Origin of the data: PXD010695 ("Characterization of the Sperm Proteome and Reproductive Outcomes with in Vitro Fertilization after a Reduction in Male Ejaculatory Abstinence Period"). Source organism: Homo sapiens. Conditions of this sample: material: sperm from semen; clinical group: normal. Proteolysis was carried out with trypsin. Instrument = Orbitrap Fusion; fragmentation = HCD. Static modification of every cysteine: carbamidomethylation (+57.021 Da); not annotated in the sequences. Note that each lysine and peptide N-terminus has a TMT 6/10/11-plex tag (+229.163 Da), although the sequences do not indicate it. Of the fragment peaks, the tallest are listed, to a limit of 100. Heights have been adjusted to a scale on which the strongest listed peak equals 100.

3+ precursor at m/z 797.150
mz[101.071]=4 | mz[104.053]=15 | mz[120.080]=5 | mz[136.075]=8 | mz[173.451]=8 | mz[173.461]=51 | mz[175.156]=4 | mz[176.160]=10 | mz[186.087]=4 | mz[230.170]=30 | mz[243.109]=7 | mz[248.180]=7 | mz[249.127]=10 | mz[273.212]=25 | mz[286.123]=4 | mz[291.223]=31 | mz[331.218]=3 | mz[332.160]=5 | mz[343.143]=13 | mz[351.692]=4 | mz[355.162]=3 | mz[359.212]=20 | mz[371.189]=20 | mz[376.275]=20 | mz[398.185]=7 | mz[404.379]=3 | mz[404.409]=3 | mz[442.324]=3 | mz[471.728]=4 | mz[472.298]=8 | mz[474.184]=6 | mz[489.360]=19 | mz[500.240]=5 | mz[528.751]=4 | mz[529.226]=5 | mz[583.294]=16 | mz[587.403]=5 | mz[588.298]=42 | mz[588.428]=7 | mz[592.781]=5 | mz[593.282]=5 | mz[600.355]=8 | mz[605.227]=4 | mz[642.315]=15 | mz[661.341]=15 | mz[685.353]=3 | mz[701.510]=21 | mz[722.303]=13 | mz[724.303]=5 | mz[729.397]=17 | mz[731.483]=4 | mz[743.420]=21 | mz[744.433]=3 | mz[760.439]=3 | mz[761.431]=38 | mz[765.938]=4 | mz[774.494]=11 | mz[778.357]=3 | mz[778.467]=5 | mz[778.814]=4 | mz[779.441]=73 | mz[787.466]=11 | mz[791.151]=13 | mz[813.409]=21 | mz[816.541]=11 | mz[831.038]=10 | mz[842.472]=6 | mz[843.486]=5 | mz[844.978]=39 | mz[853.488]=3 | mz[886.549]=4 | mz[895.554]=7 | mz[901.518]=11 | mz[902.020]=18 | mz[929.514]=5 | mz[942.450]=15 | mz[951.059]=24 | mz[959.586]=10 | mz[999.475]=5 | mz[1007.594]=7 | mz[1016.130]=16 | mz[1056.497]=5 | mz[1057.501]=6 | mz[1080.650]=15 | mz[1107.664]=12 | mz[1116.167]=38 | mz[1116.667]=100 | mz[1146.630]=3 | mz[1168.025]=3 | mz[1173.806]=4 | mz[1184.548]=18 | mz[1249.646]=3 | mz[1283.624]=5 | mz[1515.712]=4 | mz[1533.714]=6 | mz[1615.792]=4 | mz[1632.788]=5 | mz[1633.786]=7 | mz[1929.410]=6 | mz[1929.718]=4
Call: ELQELSSSIKDLVLK
Match confidence: probable, 90%
Modifications: only the fixed ones
Calculated mass: 2388.4448 Da
Bond coverage: 12 of 14
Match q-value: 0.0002
Measured neutral mass: 2388.428 Da
Explained peaks: 844.978: b11++ | 230.170: cleaved tag | 951.059: b13++ | 701.510: y4 | 359.212: b1 | 376.275: y1 | 489.360: y2 | 902.020: b12++ M+1 | 729.397: b4 | 1016.130: y14++ | 791.151: parent-H2O+++ | 787.466: b10++ | 774.494: y10++ | 816.541: y5 | 901.518: b12++ | 831.038: y11++ | 959.586: y13++ | 600.355: b3 | 472.298: b2 | 588.428: y3 | 1007.594: b14++ | 895.554: y12++ | 842.472: b5 | 587.403: y6++ | 778.467: b10-H2O++ | 929.514: b6 | 101.071: immonium Q | 1173.806: y6 | 886.549: y12-H2O++ | 331.218: a1